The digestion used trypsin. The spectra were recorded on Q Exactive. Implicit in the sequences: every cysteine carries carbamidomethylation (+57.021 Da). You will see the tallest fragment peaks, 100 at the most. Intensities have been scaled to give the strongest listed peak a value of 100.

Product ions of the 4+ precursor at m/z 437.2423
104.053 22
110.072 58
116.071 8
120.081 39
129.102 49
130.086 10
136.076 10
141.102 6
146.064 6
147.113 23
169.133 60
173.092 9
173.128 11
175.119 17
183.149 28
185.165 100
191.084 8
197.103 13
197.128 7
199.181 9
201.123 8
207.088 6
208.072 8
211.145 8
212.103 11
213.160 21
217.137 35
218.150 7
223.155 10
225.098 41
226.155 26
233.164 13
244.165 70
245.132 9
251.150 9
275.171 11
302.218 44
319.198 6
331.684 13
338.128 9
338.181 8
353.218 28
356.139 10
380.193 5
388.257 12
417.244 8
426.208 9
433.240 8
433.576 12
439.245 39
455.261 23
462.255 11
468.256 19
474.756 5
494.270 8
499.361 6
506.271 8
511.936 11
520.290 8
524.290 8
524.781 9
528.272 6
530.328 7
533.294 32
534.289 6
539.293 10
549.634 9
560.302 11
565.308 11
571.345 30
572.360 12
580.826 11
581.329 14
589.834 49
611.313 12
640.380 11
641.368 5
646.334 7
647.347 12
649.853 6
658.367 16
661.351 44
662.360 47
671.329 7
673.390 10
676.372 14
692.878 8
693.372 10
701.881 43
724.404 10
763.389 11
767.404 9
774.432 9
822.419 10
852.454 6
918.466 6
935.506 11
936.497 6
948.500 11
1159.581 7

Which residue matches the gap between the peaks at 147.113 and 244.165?
Between the peaks lies a gap of 97.052, matching proline (P), for which the residue mass is 97.053.

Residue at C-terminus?
Lysine [K].

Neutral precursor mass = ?
In daltons, 1744.940, from (m/z − 1.00728) × 4.

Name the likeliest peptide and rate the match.
1. VLMSHLGRPDGKPNPK (99%)

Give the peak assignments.
104.053 M immonium, 110.072 H immonium, 129.102 y1-H2O, 130.086 y1-NH3, 147.113 y1, 185.165 a2, 213.160 b2, 226.155 y2-H2O, 244.165 y2, 338.128 MSH-H2O internal, 338.181 SHL internal, 356.139 MSH internal, 426.208 GRPD internal, 439.245 y12^3+, 455.261 y4, 468.256 y13^3+, 511.936 y14^3+, 524.290 y10-H2O^2+, 524.781 y10-NH3^2+, 533.294 y10^2+, 549.634 y15^3+, 580.826 y11-H2O^2+, 581.329 y11-NH3^2+, 589.834 y11^2+, 640.380 y6, 649.853 y12-NH3^2+, 658.367 y12^2+, 692.878 y13-H2O^2+, 693.372 y13-NH3^2+, 701.881 y13^2+, 767.404 y14^2+, 852.454 y8

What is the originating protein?
Phosphoglycerate kinase (pgk-1, P38667), residues 60 to 75.

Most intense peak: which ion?
Ion a2 is the peak at m/z 185.165: the first 2 residues (VL), charge 1+, minus CO.